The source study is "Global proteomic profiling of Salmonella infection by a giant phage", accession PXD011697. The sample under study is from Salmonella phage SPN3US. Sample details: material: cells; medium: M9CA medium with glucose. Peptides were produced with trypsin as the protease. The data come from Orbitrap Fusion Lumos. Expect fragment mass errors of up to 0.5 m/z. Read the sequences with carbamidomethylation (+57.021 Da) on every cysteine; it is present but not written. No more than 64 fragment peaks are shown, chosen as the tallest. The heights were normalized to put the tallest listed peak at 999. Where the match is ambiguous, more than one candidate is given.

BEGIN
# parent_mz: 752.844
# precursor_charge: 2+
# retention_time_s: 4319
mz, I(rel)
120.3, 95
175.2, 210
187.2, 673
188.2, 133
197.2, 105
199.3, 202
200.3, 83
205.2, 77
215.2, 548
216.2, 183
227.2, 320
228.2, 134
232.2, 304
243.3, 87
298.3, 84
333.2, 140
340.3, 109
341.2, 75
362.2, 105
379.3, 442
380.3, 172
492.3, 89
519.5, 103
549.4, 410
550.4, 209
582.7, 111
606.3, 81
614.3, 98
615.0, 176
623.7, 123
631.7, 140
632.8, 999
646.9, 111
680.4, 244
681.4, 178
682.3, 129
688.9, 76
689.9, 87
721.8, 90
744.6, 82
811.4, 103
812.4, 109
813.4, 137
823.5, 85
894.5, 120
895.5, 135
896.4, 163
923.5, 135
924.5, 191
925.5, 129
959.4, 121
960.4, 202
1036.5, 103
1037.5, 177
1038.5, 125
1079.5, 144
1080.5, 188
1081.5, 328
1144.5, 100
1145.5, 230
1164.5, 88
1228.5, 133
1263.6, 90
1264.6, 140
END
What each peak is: {"175.2": "y1 +R", "232.2": "y2 +G", "379.3": "y3 +F", "492.3": "y4 +I", "549.4": "y5 +G", "680.4": "y6 +M", "811.4": "y7 +M", "215.2": "b2 +TL", "362.2": "b3 +M[Oxidation]", "197.2": "b2-H2O", "187.2": "a2", "120.3": "immonium F"}
Interpretation: TLM[Oxidation]GQM[Oxidation]MMGIFGR (0.75); alternatively TLMGQM[Oxidation]M[Oxidation]MGIFGR (0.20)
These differ only in where the modification sits.
Protein: Uncharacterized protein (SPN3US_0022, G5DEB5)
Location: 182-194
Species: Salmonella phage